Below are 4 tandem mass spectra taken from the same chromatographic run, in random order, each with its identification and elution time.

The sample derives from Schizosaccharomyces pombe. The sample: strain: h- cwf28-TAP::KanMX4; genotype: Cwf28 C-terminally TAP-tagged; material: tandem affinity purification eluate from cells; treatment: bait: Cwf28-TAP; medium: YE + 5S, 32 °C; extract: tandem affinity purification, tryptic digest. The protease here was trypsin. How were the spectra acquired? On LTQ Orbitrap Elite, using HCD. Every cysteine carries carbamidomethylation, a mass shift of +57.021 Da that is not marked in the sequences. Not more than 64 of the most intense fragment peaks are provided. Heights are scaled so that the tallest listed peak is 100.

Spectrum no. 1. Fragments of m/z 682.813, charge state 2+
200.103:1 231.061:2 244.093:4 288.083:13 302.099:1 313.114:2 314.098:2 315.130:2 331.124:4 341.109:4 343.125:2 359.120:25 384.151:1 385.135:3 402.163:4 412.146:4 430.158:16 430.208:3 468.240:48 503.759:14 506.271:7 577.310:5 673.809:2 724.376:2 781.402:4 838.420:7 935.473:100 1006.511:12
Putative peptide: DDGAAPGGFAPSFR
Reliability: high
Peaks accounted for: 200.103 -> int. GAA, 231.061 -> b2, 244.093 -> int. DGA, 288.083 -> b3, 315.130 -> int. DGAA, 331.124 -> a4, 341.109 -> b4-H2O, 359.120 -> b4, 402.163 -> a5, 412.146 -> b5-H2O, 430.158 -> b5, 430.208 -> int. PGGFA, 468.240 -> y9(2+), 503.759 -> y10(2+), 506.271 -> y4, 577.310 -> y5, 673.809 -> p-H2O(2+), 724.376 -> y6, 781.402 -> y7, 838.420 -> y8, 935.473 -> y9, 1006.511 -> y10
RT: 54.4 min

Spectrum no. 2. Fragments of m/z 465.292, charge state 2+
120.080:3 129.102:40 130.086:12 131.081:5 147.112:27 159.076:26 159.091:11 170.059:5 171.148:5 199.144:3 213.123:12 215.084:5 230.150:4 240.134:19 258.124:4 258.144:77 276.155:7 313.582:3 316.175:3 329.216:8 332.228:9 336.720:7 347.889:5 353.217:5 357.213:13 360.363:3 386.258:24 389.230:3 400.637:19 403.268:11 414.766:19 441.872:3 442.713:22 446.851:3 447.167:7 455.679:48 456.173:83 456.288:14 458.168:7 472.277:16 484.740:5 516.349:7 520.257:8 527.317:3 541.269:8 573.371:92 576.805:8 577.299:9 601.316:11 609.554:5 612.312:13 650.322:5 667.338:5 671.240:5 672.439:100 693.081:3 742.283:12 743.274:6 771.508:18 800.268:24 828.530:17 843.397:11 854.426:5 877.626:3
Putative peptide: TGVVGLAGKK
Reliability: high
Peaks accounted for: 129.102 -> y1-H2O, 130.086 -> y1-NH3, 131.081 -> a2, 147.112 -> y1, 159.076 -> b2, 171.148 -> int. VV-CO, 199.144 -> int. VV, 230.150 -> a3, 240.134 -> b3-H2O, 258.144 -> b3, 329.216 -> a4, 332.228 -> y3, 336.720 -> y7(2+), 357.213 -> b4, 386.258 -> y8(2+), 403.268 -> y4, 414.766 -> y9(2+), 456.288 -> p-H2O(2+), 516.349 -> y5, 527.317 -> b6, 573.371 -> y6, 672.439 -> y7, 771.508 -> y8, 828.530 -> y9
RT: 32.6 min

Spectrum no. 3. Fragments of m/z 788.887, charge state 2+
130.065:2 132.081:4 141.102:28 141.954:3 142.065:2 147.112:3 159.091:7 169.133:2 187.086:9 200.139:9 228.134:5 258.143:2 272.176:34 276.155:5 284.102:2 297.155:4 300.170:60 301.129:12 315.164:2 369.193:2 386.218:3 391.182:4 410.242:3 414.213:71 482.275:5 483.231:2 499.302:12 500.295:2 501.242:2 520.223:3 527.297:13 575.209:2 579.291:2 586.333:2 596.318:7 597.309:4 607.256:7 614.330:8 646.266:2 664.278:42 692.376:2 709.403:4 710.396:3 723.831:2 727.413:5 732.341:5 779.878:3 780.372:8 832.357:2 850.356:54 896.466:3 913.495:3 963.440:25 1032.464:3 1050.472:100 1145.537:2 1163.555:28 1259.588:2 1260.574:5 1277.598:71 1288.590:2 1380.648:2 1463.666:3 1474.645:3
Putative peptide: LWNISLWGSEDEK
Reliability: high
Peaks accounted for: 147.112 -> y1, 159.091 -> imm W, 200.139 -> int. NI-CO, 228.134 -> int. NI, 258.143 -> y2-H2O, 272.176 -> a2, 276.155 -> y2, 297.155 -> int. NIS-H2O, 300.170 -> b2, 301.129 -> int. WN, 315.164 -> int. NIS, 386.218 -> a3, 391.182 -> y3, 414.213 -> b3, 499.302 -> a4, 501.242 -> int. WNIS, 520.223 -> y4, 527.297 -> b4, 586.333 -> a5, 596.318 -> b5-H2O, 607.256 -> y5, 614.330 -> b5, 646.266 -> y6-H2O, 664.278 -> y6, 709.403 -> b6-H2O, 723.831 -> y12-NH3(2+), 727.413 -> b6, 732.341 -> y12(2+), 779.878 -> p-H2O(2+), 780.372 -> p-NH3(2+), 850.356 -> y7, 896.466 -> b7-NH3, 913.495 -> b7, 963.440 -> y8, 1032.464 -> y9-H2O, 1050.472 -> y9, 1145.537 -> y10-H2O, 1163.555 -> y10, 1259.588 -> y11-H2O, 1260.574 -> y11-NH3, 1277.598 -> y11, 1463.666 -> y12
RT: 66.8 min

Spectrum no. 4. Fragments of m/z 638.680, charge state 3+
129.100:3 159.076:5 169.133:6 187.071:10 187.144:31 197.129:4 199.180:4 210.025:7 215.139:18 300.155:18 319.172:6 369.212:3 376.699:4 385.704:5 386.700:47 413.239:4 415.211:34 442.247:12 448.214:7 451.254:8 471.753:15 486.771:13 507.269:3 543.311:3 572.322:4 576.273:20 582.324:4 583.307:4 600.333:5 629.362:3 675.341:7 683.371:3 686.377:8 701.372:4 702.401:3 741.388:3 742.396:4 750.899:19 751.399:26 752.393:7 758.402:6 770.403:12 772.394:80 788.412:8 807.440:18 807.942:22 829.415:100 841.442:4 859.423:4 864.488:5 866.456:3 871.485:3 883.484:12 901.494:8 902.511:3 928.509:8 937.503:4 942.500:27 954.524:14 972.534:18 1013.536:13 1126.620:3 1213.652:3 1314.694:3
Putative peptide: TLTANVTSLALGPVQEGSR
Reliability: high
Peaks accounted for: 159.076 -> int. EG-CO, 187.071 -> int. EG, 187.144 -> a2, 197.129 -> b2-H2O, 215.139 -> b2, 319.172 -> y3, 369.212 -> b4-H2O, 386.700 -> y7(2+), 415.211 -> y8(2+), 448.214 -> y4, 471.753 -> y9(2+), 507.269 -> y10(2+), 576.273 -> y5, 582.324 -> b6-H2O, 583.307 -> b6-NH3, 600.333 -> b6, 675.341 -> y6, 683.371 -> b7-H2O, 770.403 -> b8-H2O, 772.394 -> y7, 788.412 -> b8, 829.415 -> y8, 841.442 -> y17-H2O(2+), 883.484 -> b9-H2O, 901.494 -> b9, 942.500 -> y9, 954.524 -> b10-H2O, 972.534 -> b10, 1013.536 -> y10, 1126.620 -> y11, 1213.652 -> y12, 1314.694 -> y13
RT: 58.9 min